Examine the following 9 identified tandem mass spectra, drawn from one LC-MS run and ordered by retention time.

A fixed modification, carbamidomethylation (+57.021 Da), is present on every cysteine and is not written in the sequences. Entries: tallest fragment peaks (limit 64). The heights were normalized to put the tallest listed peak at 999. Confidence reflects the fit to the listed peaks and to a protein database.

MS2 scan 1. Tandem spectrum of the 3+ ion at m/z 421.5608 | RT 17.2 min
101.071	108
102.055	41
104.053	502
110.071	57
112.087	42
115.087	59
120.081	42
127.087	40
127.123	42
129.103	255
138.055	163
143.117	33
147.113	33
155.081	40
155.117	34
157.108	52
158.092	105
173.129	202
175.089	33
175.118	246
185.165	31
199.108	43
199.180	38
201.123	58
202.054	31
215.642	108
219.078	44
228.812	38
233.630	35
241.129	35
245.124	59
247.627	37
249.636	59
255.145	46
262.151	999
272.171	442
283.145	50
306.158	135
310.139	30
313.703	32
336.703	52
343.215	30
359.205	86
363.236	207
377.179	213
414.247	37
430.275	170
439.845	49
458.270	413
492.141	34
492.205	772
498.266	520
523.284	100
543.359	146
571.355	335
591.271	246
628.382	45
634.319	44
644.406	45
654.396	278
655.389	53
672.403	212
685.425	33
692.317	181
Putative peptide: TRTVLTVDDSR
Probability correct: 99%
Molecular formula: C51H91N17O20; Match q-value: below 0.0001; From protein: Chemotaxis receiver domain protein cheYI (cheYI, A0A0H3C4N9); Position in protein: 2-12; Precursor neutral mass: 1261.661 Da
Annotated peaks:
- 262.151: y2
- 492.205: y4
- 458.270: b4
- 571.355: b5
- 654.396: b6-H2O
- 591.271: y5
- 175.118: y1
- 377.179: y3
- 672.403: b6
- 173.129: internal TV-CO
- 692.317: y6
- 430.275: a4
- 543.359: a5
- 158.092: y1-NH3
- 359.205: b3
- 245.124: y2-NH3
- 201.123: internal TV
- 336.703: b6 2+
- 157.108: y1-H2O
- 644.406: a6
- 112.087: imm. R-NH3
- 241.129: b2-NH3

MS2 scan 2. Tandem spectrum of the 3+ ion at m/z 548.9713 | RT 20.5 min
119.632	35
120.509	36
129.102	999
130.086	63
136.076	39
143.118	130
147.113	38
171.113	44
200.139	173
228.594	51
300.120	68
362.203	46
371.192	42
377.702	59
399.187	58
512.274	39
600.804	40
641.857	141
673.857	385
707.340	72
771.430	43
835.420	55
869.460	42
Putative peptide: VAKPSDVLKEGQM[Oxidation]VK
Probability correct: 90%
Molecular formula: C71H125N19O23S; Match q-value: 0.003; From protein: Polyribonucleotide nucleotidyltransferase (pnp, B8GWZ0); Position in protein: 661-675; Precursor neutral mass: 1643.892 Da
Annotated peaks:
- 129.102: y1-H2O
- 673.857: y12 2+
- 641.857: y12-CH4SO 2+
- 143.118: a2
- 707.340: y6
- 300.120: internal PSD
- 130.086: y1-NH3
- 399.187: internal PSDV
- 171.113: b2
- 512.274: internal PSDVL
- 147.113: y1

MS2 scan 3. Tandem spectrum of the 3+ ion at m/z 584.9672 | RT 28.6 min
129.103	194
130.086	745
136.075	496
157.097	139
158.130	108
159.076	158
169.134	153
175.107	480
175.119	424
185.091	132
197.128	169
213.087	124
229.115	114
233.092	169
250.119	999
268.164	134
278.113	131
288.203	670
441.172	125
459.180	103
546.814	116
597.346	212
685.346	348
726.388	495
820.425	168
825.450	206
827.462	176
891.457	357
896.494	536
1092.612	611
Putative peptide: TTGGADGTPVAVEATLHR
Probability correct: 90%
Molecular formula: C73H121N23O27; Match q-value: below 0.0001; From protein: S-adenosylmethionine:tRNA ribosyltransferase-isomerase (queA, B8GVF3); Position in protein: 75-92; Precursor neutral mass: 1751.880 Da
Annotated peaks:
- 1092.612: y10
- 896.494: y8
- 726.388: y6
- 175.107: a2
- 175.119: y1
- 597.346: y5
- 825.450: y7
- 268.164: internal PVA
- 185.091: b2-H2O
- 546.814: y10 2+

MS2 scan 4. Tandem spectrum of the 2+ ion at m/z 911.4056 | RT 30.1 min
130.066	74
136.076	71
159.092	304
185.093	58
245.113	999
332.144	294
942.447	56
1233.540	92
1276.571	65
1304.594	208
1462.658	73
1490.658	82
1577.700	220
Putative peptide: GGERPAATSDYQAWSPE
Probability correct: 90%
Molecular formula: C78H112N22O29; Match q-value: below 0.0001; From protein: NADH dehydrogenase (CCNA_01964, A0A0H3C8M7); Position in protein: 115-131; Precursor neutral mass: 1820.797 Da
Annotated peaks:
- 245.113: y2
- 159.092: imm. W
- 332.144: y3
- 1577.700: b15
- 1304.594: b13
- 1233.540: b12
- 1490.658: b14
- 136.076: imm. Y
- 185.093: internal SP

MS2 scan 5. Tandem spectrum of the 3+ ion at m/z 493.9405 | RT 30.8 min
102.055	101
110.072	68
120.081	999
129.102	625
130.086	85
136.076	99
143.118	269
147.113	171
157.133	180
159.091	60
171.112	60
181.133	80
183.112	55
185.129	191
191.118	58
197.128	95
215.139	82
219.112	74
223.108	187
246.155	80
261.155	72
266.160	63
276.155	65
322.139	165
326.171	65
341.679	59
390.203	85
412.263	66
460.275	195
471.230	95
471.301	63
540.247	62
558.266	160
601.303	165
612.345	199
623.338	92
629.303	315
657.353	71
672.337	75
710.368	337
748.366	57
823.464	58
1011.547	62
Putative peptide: AKATVGEISYALEK
Probability correct: 99%
Molecular formula: C66H110N16O22; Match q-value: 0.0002; From protein: Methylmalonyl-CoA mutase (CCNA_02459, A0A0H3C9U4); Position in protein: 524-537; Precursor neutral mass: 1478.800 Da
Annotated peaks:
- 129.102: y1-H2O
- 710.368: y6
- 460.275: y4
- 147.113: y1
- 322.139: internal SYA
- 102.055: imm. E
- 136.076: imm. Y
- 623.338: y5
- 130.086: y1-NH3
- 657.353: b7
- 276.155: y2
- 823.464: y7
- 183.112: b2-NH3

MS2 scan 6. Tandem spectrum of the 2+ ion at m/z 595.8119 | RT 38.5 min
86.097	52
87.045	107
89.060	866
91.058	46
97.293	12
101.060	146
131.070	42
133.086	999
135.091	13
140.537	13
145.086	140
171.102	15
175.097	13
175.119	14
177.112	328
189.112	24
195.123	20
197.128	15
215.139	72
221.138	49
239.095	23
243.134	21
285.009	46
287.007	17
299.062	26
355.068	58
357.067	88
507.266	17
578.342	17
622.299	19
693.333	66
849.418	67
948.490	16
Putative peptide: EIVGVADAFNR
Probability correct: 90%
Molecular formula: C52H83N15O17; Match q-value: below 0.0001; From protein: Localization factor PodJL (podJ, B8GXA0); Position in protein: 327-337; Precursor neutral mass: 1189.609 Da
Annotated peaks:
- 215.139: a2
- 849.418: y8
- 693.333: y6
- 86.097: imm. L/I
- 243.134: b2
- 622.299: y5
- 507.266: y4
- 948.490: y9
- 175.119: y1

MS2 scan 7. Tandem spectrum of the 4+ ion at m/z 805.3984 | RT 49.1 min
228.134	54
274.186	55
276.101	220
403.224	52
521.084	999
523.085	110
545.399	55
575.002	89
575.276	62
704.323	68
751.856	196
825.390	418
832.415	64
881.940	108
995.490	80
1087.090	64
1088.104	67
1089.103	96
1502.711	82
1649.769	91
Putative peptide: GM[Oxidation]ALNLERDNVGAVIFGQDQEIKEGDEVR
Probability correct: 90%
Molecular formula: C135H220N40O49S; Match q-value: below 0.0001; From protein: ATP synthase subunit alpha (atpA, B8H5I2); Position in protein: 62-90; Precursor neutral mass: 3217.564 Da
Annotated peaks:
- 825.390: y14 2+
- 276.101: b3
- 751.856: y13 2+
- 881.940: y15 2+
- 1649.769: y14
- 1502.711: y13
- 995.490: y18 2+
- 704.323: y6
- 832.415: y7
- 575.276: y5
- 274.186: y2
- 228.134: internal LN
- 403.224: y3

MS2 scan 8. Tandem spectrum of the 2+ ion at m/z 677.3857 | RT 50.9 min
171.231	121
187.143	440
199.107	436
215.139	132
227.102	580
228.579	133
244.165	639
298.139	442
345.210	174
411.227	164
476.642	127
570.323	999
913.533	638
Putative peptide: ITPEALEAAITPK
Probability correct: 90%
Molecular formula: C61H104N14O20; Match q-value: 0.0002; From protein: Aminotransferase (CCNA_01603, A0A0H3C8I0); Position in protein: 152-164; Precursor neutral mass: 1352.757 Da
Annotated peaks:
- 570.323: y11 2+
- 244.165: y2
- 913.533: y9
- 227.102: internal PE
- 298.139: internal PEA
- 187.143: a2
- 199.107: internal TP
- 345.210: y3
- 215.139: b2

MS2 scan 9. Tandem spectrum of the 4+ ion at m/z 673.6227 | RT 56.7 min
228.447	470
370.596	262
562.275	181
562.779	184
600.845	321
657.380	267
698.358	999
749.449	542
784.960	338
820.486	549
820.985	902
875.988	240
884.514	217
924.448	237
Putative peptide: DALRGGQPEQAAAILGRPFAIEGVVR
Probability correct: 90%
Molecular formula: C118H195N37O35; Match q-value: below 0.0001; From protein: Riboflavin biosynthesis protein (CCNA_00740, A0A0H3C659); Position in protein: 173-198; Precursor neutral mass: 2690.462 Da
Annotated peaks:
- 698.358: b7
- 820.985: y16 2+ 13C
- 820.486: y16 2+
- 749.449: y14 2+
- 784.960: y15 2+
- 600.845: y11 2+
- 657.380: y12 2+
- 875.988: y17-NH3 2+
- 924.448: b9
- 884.514: y17 2+
- 562.779: b11 2+ 13C
- 562.275: b11 2+

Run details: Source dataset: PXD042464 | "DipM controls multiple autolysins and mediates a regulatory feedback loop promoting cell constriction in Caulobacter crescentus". Taxon: Caulobacter vibrioides. Recorded for this sample: strain: NA1000 derivative; material: cells; extract: anti-FLAG co-immunoprecipitation after formaldehyde crosslinking. The peptides come from proteins digested with trypsin. Acquired on Q Exactive Plus with HCD.